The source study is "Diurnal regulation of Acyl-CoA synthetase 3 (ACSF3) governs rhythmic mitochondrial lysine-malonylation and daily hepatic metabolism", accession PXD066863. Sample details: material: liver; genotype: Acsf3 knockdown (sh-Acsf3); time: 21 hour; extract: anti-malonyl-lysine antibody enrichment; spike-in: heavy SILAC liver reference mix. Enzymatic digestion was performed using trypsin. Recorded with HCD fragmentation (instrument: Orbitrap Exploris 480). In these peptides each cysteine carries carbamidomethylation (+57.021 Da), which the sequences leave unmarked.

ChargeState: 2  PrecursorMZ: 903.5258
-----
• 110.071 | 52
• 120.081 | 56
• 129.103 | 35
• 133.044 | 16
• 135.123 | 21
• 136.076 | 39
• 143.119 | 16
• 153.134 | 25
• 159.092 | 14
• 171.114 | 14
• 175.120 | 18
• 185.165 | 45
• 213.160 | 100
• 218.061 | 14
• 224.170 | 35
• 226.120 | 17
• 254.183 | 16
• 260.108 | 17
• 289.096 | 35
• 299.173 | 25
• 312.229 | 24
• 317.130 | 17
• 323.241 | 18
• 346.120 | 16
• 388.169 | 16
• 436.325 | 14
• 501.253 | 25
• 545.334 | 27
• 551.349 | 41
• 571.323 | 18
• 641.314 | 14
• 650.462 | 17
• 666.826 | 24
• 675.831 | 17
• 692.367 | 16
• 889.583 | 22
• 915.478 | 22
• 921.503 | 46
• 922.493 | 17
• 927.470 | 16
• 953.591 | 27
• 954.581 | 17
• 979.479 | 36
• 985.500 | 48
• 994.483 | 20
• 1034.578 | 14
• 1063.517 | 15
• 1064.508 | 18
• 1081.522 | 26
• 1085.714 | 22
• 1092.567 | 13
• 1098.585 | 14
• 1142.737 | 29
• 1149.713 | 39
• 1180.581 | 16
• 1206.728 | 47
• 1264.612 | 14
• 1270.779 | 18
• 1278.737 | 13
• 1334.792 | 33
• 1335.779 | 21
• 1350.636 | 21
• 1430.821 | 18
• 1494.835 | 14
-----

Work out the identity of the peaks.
[(153.13, "y1 +K(+6)"), (224.17, "y2 +A"), (323.24, "y3 +V"), (436.33, "y4 +L"), (650.46, "y6 +TL"), (953.59, "y9 +GM(ox)V"), (1149.71, "y11 +PV"), (1206.73, "y12 +G"), (1334.79, "y14 +GA"), (1494.84, "y15 +C"), (213.16, "b2 +VL"), (312.23, "b3 +V"), (135.12, "y1-H2O"), (889.58, "y9-CH4SO"), (1085.71, "y11-CH4SO"), (1142.74, "y12-CH4SO"), (1430.82, "y15-CH4SO"), (185.17, "a2"), (226.12, "int(AGP)"), (317.13, "int(VCG)"), (346.12, "int(CGAG)"), (388.17, "int(VCGA)"), (133.04, "immonium C(cam)")]

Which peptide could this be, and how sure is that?
VLVCGAGPVGM(ox)VTLLVAK(+6)
Estimated probability: 0.90

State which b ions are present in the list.
b2 and b3.

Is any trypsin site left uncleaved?
Missed sites: 0.

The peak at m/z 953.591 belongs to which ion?
The peak at m/z 953.591 is assigned to y9, which represents the last 9 residues (GMVTLLVAK), charge 1+.